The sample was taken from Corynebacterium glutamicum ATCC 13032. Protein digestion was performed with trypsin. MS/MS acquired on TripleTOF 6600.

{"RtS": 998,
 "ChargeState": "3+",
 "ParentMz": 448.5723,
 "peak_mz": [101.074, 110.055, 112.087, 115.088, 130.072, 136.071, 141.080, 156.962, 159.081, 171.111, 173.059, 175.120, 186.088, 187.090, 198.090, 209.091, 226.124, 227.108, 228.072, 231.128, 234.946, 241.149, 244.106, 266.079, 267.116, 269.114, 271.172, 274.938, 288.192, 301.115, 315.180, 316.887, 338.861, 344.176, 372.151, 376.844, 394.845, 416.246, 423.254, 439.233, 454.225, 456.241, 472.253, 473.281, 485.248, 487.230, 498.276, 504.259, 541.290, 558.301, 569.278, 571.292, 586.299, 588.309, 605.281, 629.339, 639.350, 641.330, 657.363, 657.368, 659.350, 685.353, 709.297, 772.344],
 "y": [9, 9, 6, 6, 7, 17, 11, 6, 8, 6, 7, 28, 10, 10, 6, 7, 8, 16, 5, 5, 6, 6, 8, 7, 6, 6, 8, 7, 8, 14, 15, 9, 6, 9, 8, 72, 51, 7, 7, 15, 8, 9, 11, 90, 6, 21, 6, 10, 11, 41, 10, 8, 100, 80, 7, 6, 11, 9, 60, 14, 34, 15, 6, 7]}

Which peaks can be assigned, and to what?
175.120: y1 +R
473.281: y4 +GQI
588.309: y5 +D
659.350: y6 +A
472.253: b4
586.299: b5 +N
685.353: b6 +V
271.172: y2-NH3
571.292: y5-NH3
641.330: y6-H2O
569.278: b5-NH3
558.301: a5
657.368: a6
301.115: int. DGQ
372.151: int. ADGQ
487.230: int. SREN
112.087: immonium R-NH3

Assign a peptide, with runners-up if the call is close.
- VSRENVADGQIR: almost certain, 99%

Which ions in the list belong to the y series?
y1, y4, y5 and y6.

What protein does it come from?
Arginine biosynthesis bifunctional protein ArgJ (argJ, Q59280), residues 57 to 68.

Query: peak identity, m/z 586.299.
The m/z 586.299 peak is b5, meaning the first 5 residues (VSREN), charge 1+.